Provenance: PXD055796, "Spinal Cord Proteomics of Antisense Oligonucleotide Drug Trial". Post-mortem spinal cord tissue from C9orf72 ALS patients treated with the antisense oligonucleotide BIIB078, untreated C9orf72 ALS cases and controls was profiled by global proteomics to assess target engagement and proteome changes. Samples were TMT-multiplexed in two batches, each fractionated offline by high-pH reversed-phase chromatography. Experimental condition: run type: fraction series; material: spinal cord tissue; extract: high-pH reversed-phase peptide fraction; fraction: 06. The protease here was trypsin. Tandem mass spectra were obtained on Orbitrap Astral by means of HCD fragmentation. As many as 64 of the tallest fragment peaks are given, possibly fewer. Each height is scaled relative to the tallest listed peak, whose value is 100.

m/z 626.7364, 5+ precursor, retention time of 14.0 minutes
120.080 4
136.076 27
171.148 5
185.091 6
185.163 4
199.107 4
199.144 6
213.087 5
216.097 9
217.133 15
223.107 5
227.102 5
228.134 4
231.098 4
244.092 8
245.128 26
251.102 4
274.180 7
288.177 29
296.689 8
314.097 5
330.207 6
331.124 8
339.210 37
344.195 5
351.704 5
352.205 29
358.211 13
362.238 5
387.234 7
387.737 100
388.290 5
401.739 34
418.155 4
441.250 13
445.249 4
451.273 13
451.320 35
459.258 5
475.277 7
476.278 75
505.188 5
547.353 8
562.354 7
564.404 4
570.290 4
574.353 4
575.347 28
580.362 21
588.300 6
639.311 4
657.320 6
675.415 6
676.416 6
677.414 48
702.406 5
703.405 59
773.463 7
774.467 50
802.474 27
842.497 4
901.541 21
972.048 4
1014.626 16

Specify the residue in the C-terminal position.
Lysine (K)

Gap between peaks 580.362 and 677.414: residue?
Subtraction gives 97.052, which matches the residue mass of proline (P) (97.053).

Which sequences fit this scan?
(tmtpro)-GNVQVVIPFLTESYSSSQDPPEK(tmtpro) (prob. 0.99)

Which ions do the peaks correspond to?
120.08 = F immonium, 136.08 = Y immonium, 171.15 = internal VV-CO, 185.09 = internal DP-CO, 199.11 = internal PE-CO, 199.14 = internal VV, 213.09 = internal DP, 216.10 = internal SQ, 217.13 = internal PF-CO, 223.11 = internal SY-CO, 227.10 = internal PE, 228.13 = internal VQ, 231.10 = internal TE, 244.09 = internal QD, 245.13 = internal PF, 251.10 = internal SY, 330.21 = y3-H2O 2+, 331.12 = internal SQD, 339.21 = y3 2+, 358.21 = internal IPF, 362.24 = b1, 387.74 = y4 2+, 418.16 = internal SSQD, 445.25 = y5 2+, 451.32 = y1, 459.26 = internal PFLT, 476.28 = b2, 547.35 = a3, 562.35 = y2-H2O, 575.35 = b3, 580.36 = y2, 588.30 = internal PFLTE, 675.42 = a4, 677.41 = y3, 703.41 = b4, 774.47 = y4, 802.47 = b5, 901.54 = b6, 1014.63 = b7

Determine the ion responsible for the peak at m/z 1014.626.
What appears at m/z 1014.626 is b7, namely the first 7 residues (GNVQVVI), charge 1+.

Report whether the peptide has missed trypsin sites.
The peptide contains none.